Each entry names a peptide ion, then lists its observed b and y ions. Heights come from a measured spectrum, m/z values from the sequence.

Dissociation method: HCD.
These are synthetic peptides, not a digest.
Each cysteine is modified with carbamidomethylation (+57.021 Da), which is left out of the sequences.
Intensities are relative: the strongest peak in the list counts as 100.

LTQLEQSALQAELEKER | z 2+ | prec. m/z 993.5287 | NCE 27
[175.119, 19] y1|[215.139, 5] b2|
[304.162, 12] y2|[343.198, 45] b3|
[432.257, 26] y3|[456.282, 26] b4|
[561.299, 20] y4|[585.324, 27] b5|
[674.383, 24] y5|[701.370, 9] y12 2+|
[713.383, 17] b6|[765.892, 18] y13 2+|
[800.415, 10] b7|[803.426, 23] y6|
[822.434, 31] y14 2+|[871.452, 16] b8|
[874.463, 48] y7|[886.463, 56] y15 2+|
[936.987, 31] y16 2+|[984.536, 100] b9|
[1002.521, 65] y8|[1112.595, 7] b10|
[1115.605, 58] y9|[1183.632, 6] b11|
[1186.643, 43] y10|[1273.675, 66] y11|
[1312.674, 5] b12|[1401.733, 57] y12|
[1530.776, 47] y13|[1554.801, 2] b14|
[1643.860, 19] y14|[1682.896, 2] b15|
[1811.938, 7] b16

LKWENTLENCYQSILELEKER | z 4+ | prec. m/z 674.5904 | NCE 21
[175.119, 1] y1|[242.186, 12] b2|
[336.179, 1] b5 2+|[337.695, 1] y5 2+|
[386.703, 12] b6 2+|[415.566, 2] y10 3+|
[428.266, 2] b3|[432.257, 1] y3|
[443.245, 15] b7 2+|[458.759, 3] y7 2+|
[469.921, 5] y11 3+|[507.766, 17] b8 2+|
[515.301, 5] y8 2+|[523.264, 10] y12 3+|
[557.308, 8] b4|[558.817, 28] y9 2+|
[561.279, 28] y13 3+|[564.788, 12] b9 2+|
[604.293, 14] y14 3+|[622.846, 43] y10 2+|
[641.988, 10] y15 3+|[644.803, 17] b10 2+|
[671.351, 15] b5|[704.378, 71] y11 2+|
[713.684, 3] y17 3+|[726.335, 4] b11 2+|
[756.699, 1] y18 3+|[772.399, 32] b6|
[784.393, 39] y12 2+|[790.364, 3] b12 2+|
[803.426, 2] y6|[818.725, 11] y19 3+|
[833.880, 5] b13 2+|[841.414, 82] y13 2+|
[861.423, 3] y20 3+|[885.483, 18] b7|
[905.936, 100] y14 2+|[916.510, 2] y7|
[962.478, 10] y15 2+|[1013.002, 1] y16 2+|
[1014.525, 12] b8|[1070.023, 1] y17 2+|
[1116.626, 1] y9|[1128.568, 3] b9|
[1288.599, 1] b10

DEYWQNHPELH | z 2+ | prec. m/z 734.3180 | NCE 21
[156.077, 100] y1|[245.077, 17] b2|
[269.161, 11] y2|[408.140, 26] b3|
[495.256, 46] y4|[530.752, 24] y8 2+|
[612.283, 52] y9 2+|[676.805, 28] y10 2+|
[746.358, 26] y6|[874.417, 23] y7|
[973.380, 29] b7|[1060.496, 14] y8|
[1199.475, 10] b9|[1312.559, 25] b10